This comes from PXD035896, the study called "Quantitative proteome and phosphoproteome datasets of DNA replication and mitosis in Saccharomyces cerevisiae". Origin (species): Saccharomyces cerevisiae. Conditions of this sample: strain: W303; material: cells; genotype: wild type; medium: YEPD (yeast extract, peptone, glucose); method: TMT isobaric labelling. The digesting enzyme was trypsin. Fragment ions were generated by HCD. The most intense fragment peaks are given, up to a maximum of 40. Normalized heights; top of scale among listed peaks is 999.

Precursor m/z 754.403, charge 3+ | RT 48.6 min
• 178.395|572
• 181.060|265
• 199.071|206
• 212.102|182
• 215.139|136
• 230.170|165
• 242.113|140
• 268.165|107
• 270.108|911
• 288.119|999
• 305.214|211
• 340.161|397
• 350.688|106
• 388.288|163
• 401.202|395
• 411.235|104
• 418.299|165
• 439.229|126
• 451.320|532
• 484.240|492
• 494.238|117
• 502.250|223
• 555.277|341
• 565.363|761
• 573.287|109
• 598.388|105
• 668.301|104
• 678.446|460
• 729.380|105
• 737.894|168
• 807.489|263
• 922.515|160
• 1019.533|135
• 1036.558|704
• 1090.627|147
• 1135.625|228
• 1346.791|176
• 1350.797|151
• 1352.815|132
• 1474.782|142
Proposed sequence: [Acetyl]-SSAITALTPNQVNDELNK[TMTpro] (firm, 99%)
PTMs: acetylation on the N-terminus and a TMTpro tag on K18 | Chemical formula: C90[13C]7H162N24[15N]2O35 | Calculated monoisotopic mass: 2260.1871 Da | Share of listed intensity explained: 76% | Protein: V-type proton ATPase subunit E (VMA4, P22203) | Taxon: Saccharomyces cerevisiae | Residues whose order the peaks leave open: S1-A3, L7-T8, P9-Q11
Peak labels:
451.320 y1+
565.363 y2+
678.446 y3+
807.489 y4+
922.515 y5+
1036.558 y6+
1135.625 y7+
1474.782 y10+
737.894 y10++
288.119 b3+
401.202 b4+
502.250 b5+
573.287 b6+
1019.533 y6-NH3+
729.380 y10-NH3++
199.071 b2-H2O+
270.108 b3-H2O+
484.240 b5-H2O+
555.277 b6-H2O+
212.102 internal-PN
215.139 internal-IT
340.161 internal-PNQ
439.229 internal-PNQV
668.301 internal-PNQVND
305.214 tag ion